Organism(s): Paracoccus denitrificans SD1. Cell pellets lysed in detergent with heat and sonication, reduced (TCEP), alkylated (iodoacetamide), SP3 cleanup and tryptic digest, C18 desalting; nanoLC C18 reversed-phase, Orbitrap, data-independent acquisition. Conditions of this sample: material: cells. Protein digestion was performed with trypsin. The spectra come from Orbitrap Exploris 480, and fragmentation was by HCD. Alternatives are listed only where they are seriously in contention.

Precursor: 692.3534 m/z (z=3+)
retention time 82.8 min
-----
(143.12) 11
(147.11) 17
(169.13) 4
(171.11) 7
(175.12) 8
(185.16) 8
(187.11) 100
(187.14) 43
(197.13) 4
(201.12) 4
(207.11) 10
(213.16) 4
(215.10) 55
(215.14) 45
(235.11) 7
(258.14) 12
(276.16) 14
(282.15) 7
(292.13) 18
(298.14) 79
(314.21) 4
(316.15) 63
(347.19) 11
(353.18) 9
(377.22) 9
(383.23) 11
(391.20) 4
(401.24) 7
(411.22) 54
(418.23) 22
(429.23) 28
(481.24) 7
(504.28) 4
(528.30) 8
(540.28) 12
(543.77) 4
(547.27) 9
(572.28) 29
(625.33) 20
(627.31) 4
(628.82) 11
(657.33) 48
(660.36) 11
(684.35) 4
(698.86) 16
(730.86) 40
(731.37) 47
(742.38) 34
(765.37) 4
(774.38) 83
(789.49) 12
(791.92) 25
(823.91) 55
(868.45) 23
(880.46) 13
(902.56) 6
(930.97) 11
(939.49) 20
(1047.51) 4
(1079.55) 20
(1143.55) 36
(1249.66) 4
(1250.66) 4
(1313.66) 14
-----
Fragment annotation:
ion	m/z
y1 +K	147.11
y2 +E	276.16
y3 +A	347.19
y4 +A	418.23
y5 +E	547.27
y6 +L	660.36
y8 +HA	868.45
y9 +A	939.49
y10 2+ +M(ox)	543.77
y11 +G	1143.55
y11 2+	572.28
y12 2+ +I	628.82
y13 +G	1313.66
y13 2+	657.33
y14 2+ +F	730.86
y15 2+ +S	774.38
y16 2+ +V	823.91
y17 2+ +L	880.46
y18 2+ +T	930.97
b2 +DV	215.10
b3 +T	316.15
b4 +L	429.23
b5 +V	528.30
y2-H2O	258.14
y11-CH4SO	1079.55
y11-CH4SO 2+	540.28
y13-CH4SO	1249.66
y13-CH4SO 2+	625.33
y14-CH4SO 2+	698.86
y15-CH4SO 2+	742.38
y15-H2O 2+	765.37
y16-CH4SO 2+	791.92
b3-H2O	298.14
b4-H2O	411.22
a2	187.11
a4	401.24
internal GI-CO	143.12
internal GI	171.11
internal LV-CO	185.16
internal TL-CO	187.14
internal TL-H2O	197.13
internal VT	201.12
internal SF-CO	207.11
internal LV	213.16
internal TL	215.14
internal SF	235.11
internal SFG	292.13
internal VTL	314.21
internal VSFG	391.20
y13-CH4SO iso1	1250.66
Leading candidate: DVTLVSFGIGM(ox)AHALEAAEK (prob. 99%)
Modifications: oxidation on M11
Formula: C91H147N23O30S
Theoretical neutral mass: 2074.0405 Da
Precursor error: -1.0 ppm
Matched intensity: 90%
Backbone bonds with an ion: 17 of 19
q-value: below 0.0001
From protein: Pyruvate dehydrogenase E1 component subunit beta (Pden_3891, A1B8W3)
Residues: 334-353
Species: Paracoccus denitrificans
Neutral mass: 2074.038 Da
Order taken from the database: D1-V2, H13-A14